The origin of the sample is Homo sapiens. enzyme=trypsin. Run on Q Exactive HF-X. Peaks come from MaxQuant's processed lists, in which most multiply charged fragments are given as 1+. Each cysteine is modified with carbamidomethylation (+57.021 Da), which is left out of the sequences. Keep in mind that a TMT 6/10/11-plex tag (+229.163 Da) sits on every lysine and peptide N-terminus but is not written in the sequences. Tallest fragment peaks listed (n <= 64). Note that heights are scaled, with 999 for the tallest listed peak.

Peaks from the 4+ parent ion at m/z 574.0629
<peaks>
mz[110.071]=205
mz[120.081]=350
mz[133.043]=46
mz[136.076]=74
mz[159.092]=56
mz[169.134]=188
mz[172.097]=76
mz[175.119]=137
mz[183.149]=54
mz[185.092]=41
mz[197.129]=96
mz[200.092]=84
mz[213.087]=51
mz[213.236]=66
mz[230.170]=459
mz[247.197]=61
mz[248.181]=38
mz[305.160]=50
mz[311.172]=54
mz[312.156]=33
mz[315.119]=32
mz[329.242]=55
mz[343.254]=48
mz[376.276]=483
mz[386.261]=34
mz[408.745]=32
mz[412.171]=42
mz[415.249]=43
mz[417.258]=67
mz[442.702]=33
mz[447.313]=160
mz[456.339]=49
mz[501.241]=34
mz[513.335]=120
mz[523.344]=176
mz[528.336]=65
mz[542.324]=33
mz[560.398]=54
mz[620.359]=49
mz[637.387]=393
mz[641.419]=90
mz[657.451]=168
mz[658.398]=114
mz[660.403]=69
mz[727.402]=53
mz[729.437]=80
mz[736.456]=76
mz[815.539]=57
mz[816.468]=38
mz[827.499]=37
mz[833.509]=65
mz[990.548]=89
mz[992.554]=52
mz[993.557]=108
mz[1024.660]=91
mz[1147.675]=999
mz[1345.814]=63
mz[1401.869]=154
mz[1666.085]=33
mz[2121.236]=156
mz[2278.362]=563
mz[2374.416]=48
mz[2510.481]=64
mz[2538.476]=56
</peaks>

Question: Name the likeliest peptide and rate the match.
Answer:
1) IISN(+0.98)ASCTTNCLAPLAK (confidence 0.98)

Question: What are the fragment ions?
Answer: y1 at 376.276 | y2 at 447.313 | y3 at 560.398 | y4 at 657.451 | b1 at 343.254 | b2 at 456.339 | b4 at 658.398 | b5 at 729.437 | b6 at 816.468 | imm. C(cam) at 133.043 | cleaved tag at 230.170